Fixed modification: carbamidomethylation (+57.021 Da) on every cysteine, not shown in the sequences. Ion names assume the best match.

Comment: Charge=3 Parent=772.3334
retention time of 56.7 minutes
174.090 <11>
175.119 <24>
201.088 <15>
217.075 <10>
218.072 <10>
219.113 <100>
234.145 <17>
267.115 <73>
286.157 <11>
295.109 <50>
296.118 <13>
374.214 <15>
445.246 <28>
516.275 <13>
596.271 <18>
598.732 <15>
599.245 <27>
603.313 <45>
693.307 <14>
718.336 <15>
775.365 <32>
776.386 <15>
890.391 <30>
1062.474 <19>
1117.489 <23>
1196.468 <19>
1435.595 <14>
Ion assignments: 175.119 -> y1, 374.214 -> y3, 445.246 -> y4, 603.313 -> y6, 718.336 -> y7, 775.365 -> y8, 890.391 -> y9, 295.109 -> b2, 596.271 -> b11^2, 1117.489 -> b10-17, 267.115 -> a2
Likeliest peptide: YMLVDGHGNFGSM[+15.9949]DGDSAAAQR 90%
Modifications: oxidation on M13
Molecular formula: C95H143N29O35S2
Monoisotopic mass: 2313.9743 Da
Precursor mass error: +1.8 ppm
Explained intensity: 52%
Cleavages seen: 9 of 21
Observed mass: 2313.978 Da
Residues the ladder does not order: Y1-M2, L3-G11, S12-M13, S17-A18, A20-Q21

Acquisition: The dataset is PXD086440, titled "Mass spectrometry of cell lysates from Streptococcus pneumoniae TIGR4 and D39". Species in the dataset: Streptococcus pneumoniae TIGR4 and Streptococcus pneumoniae D39. Sample details: strain: TIGR4; genotype: wild type; material: cell lysate; extract: size-exclusion fractions 4-5, >10 kDa, SDS-PAGE band. Proteolysis: trypsin. Measured on Q Exactive HF.